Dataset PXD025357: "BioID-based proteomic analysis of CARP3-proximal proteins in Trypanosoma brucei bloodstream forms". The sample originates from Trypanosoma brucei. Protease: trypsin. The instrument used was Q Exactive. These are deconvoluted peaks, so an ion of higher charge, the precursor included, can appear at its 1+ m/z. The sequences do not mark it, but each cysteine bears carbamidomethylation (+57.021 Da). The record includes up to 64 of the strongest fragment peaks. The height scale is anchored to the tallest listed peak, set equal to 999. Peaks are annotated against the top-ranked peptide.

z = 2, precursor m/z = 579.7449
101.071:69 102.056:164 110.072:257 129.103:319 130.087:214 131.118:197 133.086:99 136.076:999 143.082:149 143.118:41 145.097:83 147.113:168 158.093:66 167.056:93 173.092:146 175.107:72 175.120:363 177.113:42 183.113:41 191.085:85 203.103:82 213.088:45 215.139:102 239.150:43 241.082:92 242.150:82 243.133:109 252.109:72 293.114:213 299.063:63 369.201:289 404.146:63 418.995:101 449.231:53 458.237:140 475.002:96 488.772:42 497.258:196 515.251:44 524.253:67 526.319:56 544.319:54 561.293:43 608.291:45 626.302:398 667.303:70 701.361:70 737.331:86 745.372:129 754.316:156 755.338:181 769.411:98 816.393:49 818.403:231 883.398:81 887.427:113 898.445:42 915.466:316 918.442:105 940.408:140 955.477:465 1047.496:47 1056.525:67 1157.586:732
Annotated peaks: 175.120: y1 +R | 369.201: y3 +GH | 497.258: y4 +Q | 626.302: y5 +E | 755.338: y6 +E | 241.082: b2 +(-17.03)-QE | 404.146: b3 +Y | 158.093: y1-NH3 | 608.291: y5-H2O | 737.331: y6-H2O | 213.088: a2 | 101.071: imm Q | 102.056: imm E | 110.072: imm H | 136.076: imm Y
Candidate peptides:
1) (-17.03)-QEYEEQGHR	confident, 99%
Formula: C48H67N15O19 | Explained intensity: 35% | Cleavages seen: 6 of 8 | Taxon: Trypanosoma brucei | Order taken from the database: Q1-E2, G7-H8